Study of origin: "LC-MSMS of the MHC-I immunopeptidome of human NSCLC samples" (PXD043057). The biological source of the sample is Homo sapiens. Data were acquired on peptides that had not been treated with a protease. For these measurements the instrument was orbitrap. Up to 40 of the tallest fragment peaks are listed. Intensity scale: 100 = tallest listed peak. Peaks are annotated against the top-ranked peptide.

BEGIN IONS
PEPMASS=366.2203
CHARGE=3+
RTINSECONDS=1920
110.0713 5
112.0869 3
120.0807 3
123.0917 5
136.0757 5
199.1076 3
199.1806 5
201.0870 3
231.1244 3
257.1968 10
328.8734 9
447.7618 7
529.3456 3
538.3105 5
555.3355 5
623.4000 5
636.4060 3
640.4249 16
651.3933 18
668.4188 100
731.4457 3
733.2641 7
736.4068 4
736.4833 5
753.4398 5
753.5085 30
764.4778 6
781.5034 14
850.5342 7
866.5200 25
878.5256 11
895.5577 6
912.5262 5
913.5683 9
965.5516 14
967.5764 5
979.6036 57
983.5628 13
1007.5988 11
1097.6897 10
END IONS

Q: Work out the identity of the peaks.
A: 112.09 (immonium R-NH3); 199.18 (a2); 201.09 (y2-H2O); 555.34 (internal-IRER); 640.42 (a5); 651.39 (b5-NH3); 668.42 (b5); 753.51 (a6); 764.48 (b6-NH3); 781.50 (b6); 965.55 (y8-H2O); 979.60 (a8); 983.56 (y8); 1007.60 (b8)

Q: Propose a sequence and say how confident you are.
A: IIRERIPEA - 98%

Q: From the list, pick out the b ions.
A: b5, b6 and b8.

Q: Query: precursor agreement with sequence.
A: The calculated m/z equals 366.2206; accordingly, the error equals -0.9 ppm.

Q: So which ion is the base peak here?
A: The ion observed at m/z 668.4188 is b5. It represents the first 5 residues (IIRER), charge 1+.

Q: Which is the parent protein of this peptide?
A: Talin-1 (TLN1, Q9Y490), residues 31 to 39.